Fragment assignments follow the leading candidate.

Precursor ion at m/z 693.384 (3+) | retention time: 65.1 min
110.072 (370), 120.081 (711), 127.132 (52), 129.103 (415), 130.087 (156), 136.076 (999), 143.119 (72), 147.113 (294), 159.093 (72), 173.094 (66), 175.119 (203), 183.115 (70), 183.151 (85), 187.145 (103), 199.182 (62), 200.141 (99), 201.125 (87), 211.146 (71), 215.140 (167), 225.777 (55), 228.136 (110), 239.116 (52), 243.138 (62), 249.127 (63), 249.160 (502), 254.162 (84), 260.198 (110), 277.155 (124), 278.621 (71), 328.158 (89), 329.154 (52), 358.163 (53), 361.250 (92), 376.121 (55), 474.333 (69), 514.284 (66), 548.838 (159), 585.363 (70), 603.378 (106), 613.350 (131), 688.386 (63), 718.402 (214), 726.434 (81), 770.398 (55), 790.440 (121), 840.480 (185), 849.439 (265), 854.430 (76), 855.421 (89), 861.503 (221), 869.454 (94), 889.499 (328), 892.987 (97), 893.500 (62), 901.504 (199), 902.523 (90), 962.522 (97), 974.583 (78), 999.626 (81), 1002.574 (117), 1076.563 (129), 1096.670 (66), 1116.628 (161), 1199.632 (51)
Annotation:
y1 +K	147.113
y2 +L	260.198
y3 +T	361.250
y4 +L	474.333
y5 +E	603.378
y6 +D	718.402
y7 +M	849.439
y8 +L	962.522
y9 +N	1076.563
y15²⁺	901.504
b2 +YL	277.155
b6	790.440
b7 +V	889.499
b8 +I	1002.574
b9 +N	1116.628
y1-H2O	129.103
y1-NH3	130.087
y5-H2O	585.363
y15-NH3²⁺	892.987
a2	249.160
a7	861.503
a8	974.583
internal LP-CO	183.151
internal LT-CO	187.145
internal IN-CO	200.141
internal LP	211.146
internal LT	215.140
internal IN	228.136
internal PR	254.162
internal DEL	358.163
internal MDE	376.121
internal PRPYV	613.350
internal PRPYVI	726.434
Imm-Y	136.076
ID: YLPRPYVINLMDELTLK, 99%
PTMs: none
Molecular formula: C97H156N22O26S
Share of listed intensity explained: 64%
Bond coverage: 12 of 16
Stretches of unproven order: Y1-L2, P3-Y6

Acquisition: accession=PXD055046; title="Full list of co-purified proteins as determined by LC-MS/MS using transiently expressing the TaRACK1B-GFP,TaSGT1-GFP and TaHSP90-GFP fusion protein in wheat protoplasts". Material from Triticum aestivum was analysed. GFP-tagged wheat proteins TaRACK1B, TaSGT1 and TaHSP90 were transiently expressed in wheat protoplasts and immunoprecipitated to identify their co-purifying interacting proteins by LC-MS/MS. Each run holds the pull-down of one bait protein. Experimental condition: material: protoplasts; genotype: transient expression of TaSGT1-GFP; treatment: bait TaSGT1-GFP; time: 16 h after transfection; extract: immunoprecipitation eluate. The proteins underwent trypsin digestion. The data were collected using HCD fragmentation.